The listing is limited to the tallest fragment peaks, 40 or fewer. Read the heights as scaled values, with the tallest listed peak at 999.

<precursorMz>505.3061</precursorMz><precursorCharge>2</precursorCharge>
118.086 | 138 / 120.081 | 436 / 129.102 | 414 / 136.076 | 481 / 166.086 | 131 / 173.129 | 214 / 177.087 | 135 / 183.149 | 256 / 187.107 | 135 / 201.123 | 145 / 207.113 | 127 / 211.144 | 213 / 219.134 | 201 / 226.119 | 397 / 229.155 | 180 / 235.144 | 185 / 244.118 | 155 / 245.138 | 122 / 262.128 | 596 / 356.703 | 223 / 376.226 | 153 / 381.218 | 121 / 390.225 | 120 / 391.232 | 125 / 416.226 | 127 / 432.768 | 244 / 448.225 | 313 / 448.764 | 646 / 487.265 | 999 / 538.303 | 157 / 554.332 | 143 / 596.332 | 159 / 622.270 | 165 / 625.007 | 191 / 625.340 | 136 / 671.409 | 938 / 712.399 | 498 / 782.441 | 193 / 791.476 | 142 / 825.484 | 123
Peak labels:
ion	m/z
y1	118.086
a2	183.149
y2-H2O	201.123
b2	211.144
y2	219.134
y7-H2O++	391.232
y8++	448.764
internal-PKNLT	554.332
y6	671.409
y7-NH3	782.441
b7	791.476
Candidate: LPQPKNLTV
Assignment confidence: 0.99
Formula: C46H80N12O13; Precursor mass error: +0.9 ppm; Cleavages seen: 5 of 8; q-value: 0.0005; Measured neutral mass: 1008.598 Da; Stretches of unproven order: P4-L7

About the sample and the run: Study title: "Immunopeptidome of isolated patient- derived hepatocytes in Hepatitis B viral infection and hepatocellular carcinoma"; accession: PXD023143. Organism of origin: Homo sapiens. The peptides were analyzed without enzymatic digestion. The mass spectrometer used was Orbitrap Fusion Lumos, with HCD as the fragmentation method.